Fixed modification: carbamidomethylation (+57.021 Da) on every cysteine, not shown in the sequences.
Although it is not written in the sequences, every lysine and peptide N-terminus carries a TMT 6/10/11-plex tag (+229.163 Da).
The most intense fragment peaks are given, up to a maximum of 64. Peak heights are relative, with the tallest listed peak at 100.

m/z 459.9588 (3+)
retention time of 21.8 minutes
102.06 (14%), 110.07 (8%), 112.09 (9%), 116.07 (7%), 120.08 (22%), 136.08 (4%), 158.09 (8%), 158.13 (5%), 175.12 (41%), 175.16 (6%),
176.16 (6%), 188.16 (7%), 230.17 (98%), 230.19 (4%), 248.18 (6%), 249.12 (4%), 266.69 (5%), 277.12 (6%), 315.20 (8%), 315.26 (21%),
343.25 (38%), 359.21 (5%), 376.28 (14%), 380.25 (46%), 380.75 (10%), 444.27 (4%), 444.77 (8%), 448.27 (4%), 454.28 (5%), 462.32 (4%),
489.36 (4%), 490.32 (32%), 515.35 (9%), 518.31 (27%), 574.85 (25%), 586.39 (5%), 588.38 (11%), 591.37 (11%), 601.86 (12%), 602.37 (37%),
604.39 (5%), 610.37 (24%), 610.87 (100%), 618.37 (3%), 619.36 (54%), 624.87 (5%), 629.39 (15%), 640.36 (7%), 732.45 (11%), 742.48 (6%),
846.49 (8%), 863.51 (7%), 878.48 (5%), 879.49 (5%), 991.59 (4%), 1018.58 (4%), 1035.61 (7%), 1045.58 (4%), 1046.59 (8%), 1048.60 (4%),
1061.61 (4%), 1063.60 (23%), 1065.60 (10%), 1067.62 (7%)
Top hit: IFELNKR 98%
Modifications: only the fixed ones; Elemental formula: C58[13C]8H110N14[15N]2O15; Calculated monoisotopic mass: 1376.8546 Da; Precursor error: +0.0 ppm; Intensity explained: 56%; Cleavages seen: 6 of 6; Protein match: LIM domain-binding protein 1 (LDB1, O42252); Protein's organism: Gallus gallus; Observed mass: 1376.855 Da; Residues the ladder does not order: none
Fragment assignments:
m/z 102.06: imm. E
m/z 112.09: imm. R-NH3
m/z 120.08: imm. F
m/z 158.09: y1-NH3
m/z 175.12: y1
m/z 230.17: intact tag
m/z 249.12: internal FE-CO
m/z 266.69: y2^2+
m/z 277.12: internal FE
m/z 315.20: y3-NH3^2+
m/z 315.26: a1
m/z 343.25: b1
m/z 380.25: y4^2+
m/z 444.77: y5^2+
m/z 454.28: parent-NH3^3+
m/z 462.32: a2
m/z 490.32: b2
m/z 515.35: y2-NH3
m/z 518.31: y6^2+
m/z 591.37: a3
m/z 619.36: b3
m/z 629.39: y3-NH3
m/z 732.45: b4
m/z 742.48: y4-NH3
m/z 846.49: b5
m/z 1018.58: y6-NH3
m/z 1035.61: y6

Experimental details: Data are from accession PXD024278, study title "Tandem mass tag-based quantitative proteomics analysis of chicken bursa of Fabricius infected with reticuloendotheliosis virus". The specimen is from Gallus gallus. Sample conditions: strain: specific-pathogen-free chicken; material: bursa of Fabricius; fraction: 5. Cleaved with trypsin. Spectra from Q Exactive Plus, fragmentation method HCD.